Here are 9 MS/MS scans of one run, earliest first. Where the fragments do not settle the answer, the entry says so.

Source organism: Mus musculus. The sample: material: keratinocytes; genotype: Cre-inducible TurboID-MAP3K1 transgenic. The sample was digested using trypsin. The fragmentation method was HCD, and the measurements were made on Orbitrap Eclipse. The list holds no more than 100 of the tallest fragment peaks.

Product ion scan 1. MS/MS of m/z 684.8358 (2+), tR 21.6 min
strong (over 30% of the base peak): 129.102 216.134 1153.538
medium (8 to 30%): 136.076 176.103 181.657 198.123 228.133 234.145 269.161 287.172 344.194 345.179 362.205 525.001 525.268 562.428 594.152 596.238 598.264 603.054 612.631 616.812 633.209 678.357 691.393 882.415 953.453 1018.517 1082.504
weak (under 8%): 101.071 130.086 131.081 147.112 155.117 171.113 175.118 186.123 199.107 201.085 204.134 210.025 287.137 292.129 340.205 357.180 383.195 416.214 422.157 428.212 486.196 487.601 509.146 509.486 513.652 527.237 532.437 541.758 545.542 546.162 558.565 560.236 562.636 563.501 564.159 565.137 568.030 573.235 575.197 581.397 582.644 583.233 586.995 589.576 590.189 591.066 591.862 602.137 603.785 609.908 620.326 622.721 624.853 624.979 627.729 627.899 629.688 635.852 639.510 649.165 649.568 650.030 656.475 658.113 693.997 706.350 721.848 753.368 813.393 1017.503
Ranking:
* SKAEAES(+27.99)LYQSK (confidence 0.85)
Molecular formula: C58H93N15O23
Organism: Homo sapiens
Measured neutral mass: 1367.657 Da
Ion assignments: {"101.071": "imm. Q", "129.102": "y1-H2O", "130.086": "y1-NH3", "136.076": "imm. Y", "147.112": "y1", "198.123": "b2-H2O", "199.107": "b2-NH3", "216.134": "b2", "234.145": "y2", "269.161": "b3-H2O", "287.172": "b3", "344.194": "y3-H2O", "345.179": "y3-NH3", "362.205": "y3", "416.214": "b4", "525.268": "y4", "541.758": "y9++", "753.368": "y6", "882.415": "y7", "953.453": "y8", "1082.504": "y9", "1153.538": "y10"}

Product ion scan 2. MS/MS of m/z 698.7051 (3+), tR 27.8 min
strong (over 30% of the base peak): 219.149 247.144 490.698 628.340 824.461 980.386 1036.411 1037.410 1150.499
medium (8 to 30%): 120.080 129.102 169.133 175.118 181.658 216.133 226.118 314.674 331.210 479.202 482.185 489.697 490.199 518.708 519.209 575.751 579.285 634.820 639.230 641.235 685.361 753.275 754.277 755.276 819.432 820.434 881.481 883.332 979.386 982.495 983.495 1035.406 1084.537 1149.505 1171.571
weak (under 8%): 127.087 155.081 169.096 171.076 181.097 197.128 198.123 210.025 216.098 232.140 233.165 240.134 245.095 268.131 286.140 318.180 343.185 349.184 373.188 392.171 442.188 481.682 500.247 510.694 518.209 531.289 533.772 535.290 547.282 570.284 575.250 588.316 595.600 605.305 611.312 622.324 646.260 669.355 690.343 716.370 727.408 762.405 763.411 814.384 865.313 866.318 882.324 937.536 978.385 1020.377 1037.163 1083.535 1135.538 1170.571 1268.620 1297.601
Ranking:
* (+57.02)-ASKPM(+15.99)KPAASDLPVPAEGVR (confidence 0.25)
Measured neutral mass: 2093.093 Da
Ion assignments: {"175.118": "y1", "216.098": "b2", "314.674": "y6++", "331.210": "y3", "531.289": "y5", "570.284": "b11-H2O++", "579.285": "b11++", "611.312": "y6-NH3", "628.340": "y6", "716.370": "b6", "727.408": "y7", "824.461": "y8", "937.536": "y9"}

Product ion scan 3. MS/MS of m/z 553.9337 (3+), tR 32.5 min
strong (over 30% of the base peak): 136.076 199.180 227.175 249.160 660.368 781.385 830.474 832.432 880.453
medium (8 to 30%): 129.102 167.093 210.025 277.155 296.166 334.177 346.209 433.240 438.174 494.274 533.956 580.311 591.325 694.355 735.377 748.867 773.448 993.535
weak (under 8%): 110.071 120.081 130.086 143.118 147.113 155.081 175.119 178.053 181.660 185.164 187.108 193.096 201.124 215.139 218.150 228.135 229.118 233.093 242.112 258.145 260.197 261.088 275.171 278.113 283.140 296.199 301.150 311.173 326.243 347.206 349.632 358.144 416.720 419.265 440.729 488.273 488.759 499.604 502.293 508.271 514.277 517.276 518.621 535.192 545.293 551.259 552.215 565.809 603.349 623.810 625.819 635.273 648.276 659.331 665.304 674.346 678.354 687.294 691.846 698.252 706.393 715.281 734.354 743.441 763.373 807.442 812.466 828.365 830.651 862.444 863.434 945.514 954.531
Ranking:
* YNDQH(+57.02)IPGSPFTAR (confidence 0.45)
* YND(+57.02)QHIPGSPFTAR (confidence 0.30)
Same sequence; the site is what is uncertain.
Measured neutral mass: 1658.779 Da
Ion assignments for the first candidate: {"110.071": "imm. H", "120.081": "imm. F", "136.076": "imm. Y", "175.119": "y1", "242.112": "int PGS", "261.088": "b2-NH3", "278.113": "b2", "296.166": "y5++", "347.206": "y3", "349.632": "b5-NH3++", "358.144": "b5++", "416.720": "y8++", "438.174": "int DQH(+57.02)", "494.274": "y4", "551.259": "int DQH(+57.02)I", "552.215": "int NDQH(+57.02)", "591.325": "y5", "625.819": "y11-NH3++", "678.354": "y6", "691.846": "y12++", "698.252": "b5-NH3", "715.281": "b5", "735.377": "y7", "748.867": "y13++", "828.365": "b6", "832.432": "y8", "945.514": "y9"}

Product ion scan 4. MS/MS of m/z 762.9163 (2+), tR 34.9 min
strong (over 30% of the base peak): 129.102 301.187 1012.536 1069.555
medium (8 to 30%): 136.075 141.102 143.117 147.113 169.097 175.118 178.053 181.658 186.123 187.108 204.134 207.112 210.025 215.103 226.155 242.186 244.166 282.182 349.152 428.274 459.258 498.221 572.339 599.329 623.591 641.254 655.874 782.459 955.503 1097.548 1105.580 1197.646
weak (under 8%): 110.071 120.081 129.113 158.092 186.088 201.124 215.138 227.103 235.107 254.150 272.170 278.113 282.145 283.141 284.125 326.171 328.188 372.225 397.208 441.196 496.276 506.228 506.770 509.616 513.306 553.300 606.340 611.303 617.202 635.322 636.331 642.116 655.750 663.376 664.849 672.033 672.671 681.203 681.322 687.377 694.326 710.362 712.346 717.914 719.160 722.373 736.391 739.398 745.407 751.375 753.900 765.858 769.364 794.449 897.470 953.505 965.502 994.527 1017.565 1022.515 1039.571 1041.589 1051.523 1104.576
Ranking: no peptide assigned
Measured neutral mass: 1523.818 Da

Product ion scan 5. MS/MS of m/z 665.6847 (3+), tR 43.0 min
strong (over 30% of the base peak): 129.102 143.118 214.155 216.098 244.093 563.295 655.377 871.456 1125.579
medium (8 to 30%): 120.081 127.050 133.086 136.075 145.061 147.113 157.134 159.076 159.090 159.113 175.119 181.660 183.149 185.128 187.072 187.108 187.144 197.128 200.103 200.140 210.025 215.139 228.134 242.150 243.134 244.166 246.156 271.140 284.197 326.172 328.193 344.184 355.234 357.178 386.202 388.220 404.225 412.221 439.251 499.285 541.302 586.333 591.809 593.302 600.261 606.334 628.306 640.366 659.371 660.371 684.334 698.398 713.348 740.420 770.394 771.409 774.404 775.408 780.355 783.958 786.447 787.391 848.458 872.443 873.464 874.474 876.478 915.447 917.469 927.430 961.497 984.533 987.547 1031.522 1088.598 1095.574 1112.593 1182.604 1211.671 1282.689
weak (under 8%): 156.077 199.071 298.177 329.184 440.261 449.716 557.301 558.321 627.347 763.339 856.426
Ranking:
* DAGE(+57.02)GLLAVQITDPEGKPK (confidence 0.40)
* D(+57.02)AGEGLLAVQITDPEGKPK (confidence 0.15)
* (+57.02)-DAGEGLLAVQITDPEGKPK (confidence 0.15)
Same sequence; the site is what is uncertain.
Measured neutral mass: 1994.032 Da
Ion assignments for the first candidate: {"129.102": "y1-H2O", "147.113": "y1", "159.076": "a2", "187.072": "b2", "216.098": "a3", "244.093": "b3", "244.166": "y2", "284.197": "int GLL", "328.193": "y6++", "355.234": "y3-NH3", "357.178": "int E(+57.02)GL", "412.221": "int PEGK", "541.302": "y5-NH3", "558.321": "y5", "600.261": "b6", "606.334": "y11++", "655.377": "y6", "698.398": "y13++", "713.348": "b7", "770.394": "y7", "871.456": "y8", "876.478": "y16++", "984.533": "y9", "1095.574": "y10-NH3", "1112.593": "y10", "1211.671": "y11", "1282.689": "y12"}

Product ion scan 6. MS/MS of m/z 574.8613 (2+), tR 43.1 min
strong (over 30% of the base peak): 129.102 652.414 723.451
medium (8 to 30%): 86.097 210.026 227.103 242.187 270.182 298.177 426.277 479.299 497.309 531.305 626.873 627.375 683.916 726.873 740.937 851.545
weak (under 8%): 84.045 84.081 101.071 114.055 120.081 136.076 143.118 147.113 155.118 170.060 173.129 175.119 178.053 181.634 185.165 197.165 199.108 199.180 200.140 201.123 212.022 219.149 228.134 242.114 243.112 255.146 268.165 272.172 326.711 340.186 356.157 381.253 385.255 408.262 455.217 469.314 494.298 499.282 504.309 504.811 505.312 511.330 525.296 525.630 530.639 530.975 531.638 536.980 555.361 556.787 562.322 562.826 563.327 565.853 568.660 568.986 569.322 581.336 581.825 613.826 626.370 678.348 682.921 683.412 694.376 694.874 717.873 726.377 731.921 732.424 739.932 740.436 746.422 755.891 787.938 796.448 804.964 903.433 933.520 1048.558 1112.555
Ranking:
* (+27.99)-VGLKAPGIIPR (confidence 0.90)
Molecular formula: C53H93N15O13
Organism: Mus musculus
Measured neutral mass: 1147.708 Da
Ion assignments: {"84.081": "imm. K-NH3", "86.097": "imm. L/I", "175.119": "y1", "200.140": "int KA", "242.187": "int LK", "255.146": "y2-NH3", "268.165": "int PGI", "270.182": "a3", "272.172": "y2", "298.177": "b3", "326.711": "y6++", "381.253": "int PGII", "385.255": "y3", "408.262": "b4-H2O", "469.314": "a5", "479.299": "b5-H2O", "497.309": "b5", "511.330": "y10++", "555.361": "y5", "565.853": "precursor-H2O++", "652.414": "y6", "723.451": "y7", "851.545": "y8"}

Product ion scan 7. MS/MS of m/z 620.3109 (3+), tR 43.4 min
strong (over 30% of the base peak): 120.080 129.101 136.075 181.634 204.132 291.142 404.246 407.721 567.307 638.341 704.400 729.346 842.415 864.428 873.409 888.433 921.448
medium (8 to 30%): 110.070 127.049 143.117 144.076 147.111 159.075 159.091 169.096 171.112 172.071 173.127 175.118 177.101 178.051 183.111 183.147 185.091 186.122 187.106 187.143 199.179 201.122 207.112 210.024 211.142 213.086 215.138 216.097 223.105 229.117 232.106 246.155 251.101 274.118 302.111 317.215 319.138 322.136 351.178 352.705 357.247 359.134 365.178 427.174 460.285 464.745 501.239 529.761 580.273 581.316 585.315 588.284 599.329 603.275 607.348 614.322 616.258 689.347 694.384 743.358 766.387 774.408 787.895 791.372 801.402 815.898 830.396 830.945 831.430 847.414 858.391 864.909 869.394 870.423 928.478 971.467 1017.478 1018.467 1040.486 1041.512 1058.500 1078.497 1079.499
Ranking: no peptide assigned
Measured neutral mass: 1857.911 Da

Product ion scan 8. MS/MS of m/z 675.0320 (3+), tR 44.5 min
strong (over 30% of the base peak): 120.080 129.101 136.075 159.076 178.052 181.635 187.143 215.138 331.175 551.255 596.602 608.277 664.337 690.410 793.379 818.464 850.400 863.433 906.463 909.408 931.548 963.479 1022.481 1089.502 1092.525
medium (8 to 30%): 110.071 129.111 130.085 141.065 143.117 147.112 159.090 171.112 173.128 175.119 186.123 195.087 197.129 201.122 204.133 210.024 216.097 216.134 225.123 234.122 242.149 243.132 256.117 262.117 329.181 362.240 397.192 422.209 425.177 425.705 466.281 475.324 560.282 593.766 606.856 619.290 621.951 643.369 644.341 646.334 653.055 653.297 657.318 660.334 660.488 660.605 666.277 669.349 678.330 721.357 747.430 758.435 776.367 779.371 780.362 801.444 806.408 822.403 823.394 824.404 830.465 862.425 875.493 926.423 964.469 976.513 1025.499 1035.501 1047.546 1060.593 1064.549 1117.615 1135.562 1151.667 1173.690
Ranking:
* HGVQELEIE(+57.02)LQSQLSKK (confidence 0.40)
* HGVQELE(+57.02)IELQSQLSKK (confidence 0.30)
Same sequence; the site is what is uncertain.
Measured neutral mass: 2022.074 Da
Ion assignments for the first candidate: {"110.071": "imm. H", "129.101": "y1-H2O", "130.085": "y1-NH3", "147.112": "y1", "195.087": "b2", "329.181": "int LQS", "362.240": "y3", "397.192": "b7++", "422.209": "b4", "466.281": "y8++", "475.324": "y4", "551.255": "b5", "606.856": "y10-H2O++", "646.334": "b6-H2O", "664.337": "b6", "669.349": "precursor-NH3+++", "690.410": "y6", "793.379": "b7", "801.444": "y13++", "818.464": "y7", "906.463": "b8", "931.548": "y8", "1092.525": "b9", "1117.615": "y9"}

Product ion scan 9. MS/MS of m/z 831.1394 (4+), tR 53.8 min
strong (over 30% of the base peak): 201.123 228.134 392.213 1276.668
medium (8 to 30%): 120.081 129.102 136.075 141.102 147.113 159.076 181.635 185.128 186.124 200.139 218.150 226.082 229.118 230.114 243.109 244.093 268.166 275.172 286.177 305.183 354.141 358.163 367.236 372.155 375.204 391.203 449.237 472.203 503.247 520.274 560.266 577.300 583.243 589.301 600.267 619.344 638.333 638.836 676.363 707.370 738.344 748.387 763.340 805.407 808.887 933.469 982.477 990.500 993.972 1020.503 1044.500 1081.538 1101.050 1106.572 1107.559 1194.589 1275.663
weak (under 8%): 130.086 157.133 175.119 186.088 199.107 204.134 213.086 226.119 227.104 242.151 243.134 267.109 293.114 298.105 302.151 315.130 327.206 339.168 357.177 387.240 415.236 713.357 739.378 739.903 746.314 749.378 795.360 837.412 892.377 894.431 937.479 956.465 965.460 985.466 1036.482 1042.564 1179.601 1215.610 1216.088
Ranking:
* DIENQYETQITQIEH(+57.02)EVSSSGQEVQSSAK (confidence 0.40)
* DIENQYETQITQIEHE(+57.02)VSSSGQEVQSSAK (confidence 0.25)
Same sequence; the site is what is uncertain.
Measured neutral mass: 3320.528 Da
Ion assignments for the first candidate: {"129.102": "y1-H2O", "130.086": "y1-NH3", "136.075": "imm. Y", "147.113": "y1", "200.139": "y2-H2O", "201.123": "a2", "218.150": "y2", "229.118": "b2", "305.183": "y3", "315.130": "int GQE", "339.168": "int IEN-H2O", "354.141": "int ENQ-H2O", "357.177": "int IEN", "358.163": "b3", "372.155": "int ENQ", "392.213": "y4", "472.203": "b4", "503.247": "y5-NH3", "520.274": "y5", "583.243": "b5-NH3", "600.267": "b5", "619.344": "y6", "748.387": "y7", "763.340": "b6", "808.887": "y15++", "892.377": "b7", "933.469": "y9", "985.466": "y18-NH3++", "993.972": "y18++", "1020.503": "y10", "1044.500": "y19++", "1101.050": "y20++", "1215.610": "y22++"}